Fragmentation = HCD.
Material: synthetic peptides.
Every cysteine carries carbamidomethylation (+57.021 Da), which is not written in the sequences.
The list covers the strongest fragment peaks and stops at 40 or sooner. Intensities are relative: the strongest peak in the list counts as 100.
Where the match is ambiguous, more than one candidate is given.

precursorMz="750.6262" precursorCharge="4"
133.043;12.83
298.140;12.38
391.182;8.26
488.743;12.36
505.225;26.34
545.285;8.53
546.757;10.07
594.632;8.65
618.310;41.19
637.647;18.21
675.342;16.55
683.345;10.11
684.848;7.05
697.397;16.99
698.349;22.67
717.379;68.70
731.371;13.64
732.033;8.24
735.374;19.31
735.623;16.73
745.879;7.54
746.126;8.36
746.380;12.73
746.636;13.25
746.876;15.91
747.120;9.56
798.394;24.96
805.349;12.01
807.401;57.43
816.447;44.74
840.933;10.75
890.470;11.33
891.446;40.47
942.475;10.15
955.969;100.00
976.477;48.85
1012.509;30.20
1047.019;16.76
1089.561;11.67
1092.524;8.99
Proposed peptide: LATVKSGMSDVHAATGSPAELCVVLNDEK - strong, 90%
Chemical formula: C126H211N35O45S2 | Theoretical neutral mass: 2998.4740 Da | Error: +0.6 ppm | Bonds covered: 12 of 28 | Stretches of unproven order: L1-V11, H12-A14, G16-S17, P18-A19, D27-K29
Ions assigned:
133.043;12.83 imm(C(cam))
298.140;12.38 internal-PAE
391.182;8.26 y3
488.743;12.36 y8^2+
505.225;26.34 y4
545.285;8.53 b11^2+
546.757;10.07 unknown
594.632;8.65 b19^3+
618.310;41.19 y5
637.647;18.21 b20^3+
675.342;16.55 b21^3+
683.345;10.11 unknown
684.848;7.05 b14^2+
697.397;16.99 unknown
698.349;22.67 unknown
717.379;68.70 y6
731.371;13.64 unknown
732.033;8.24 unknown
735.374;19.31 b15^2+
735.623;16.73 unknown
745.879;7.54 unknown
746.126;8.36 p-H2O^4+
746.380;12.73 p-H2O^4+ M+1
746.636;13.25 p-H2O^4+ M+2
746.876;15.91 unknown
747.120;9.56 unknown
798.394;24.96 b17-H2O^2+
805.349;12.01 unknown
807.401;57.43 b17^2+
816.447;44.74 y7
840.933;10.75 unknown
890.470;11.33 unknown
891.446;40.47 b19^2+
942.475;10.15 unknown
955.969;100.00 b20^2+
976.477;48.85 y8
1012.509;30.20 b21^2+
1047.019;16.76 unknown
1089.561;11.67 b11
1092.524;8.99 b22^2+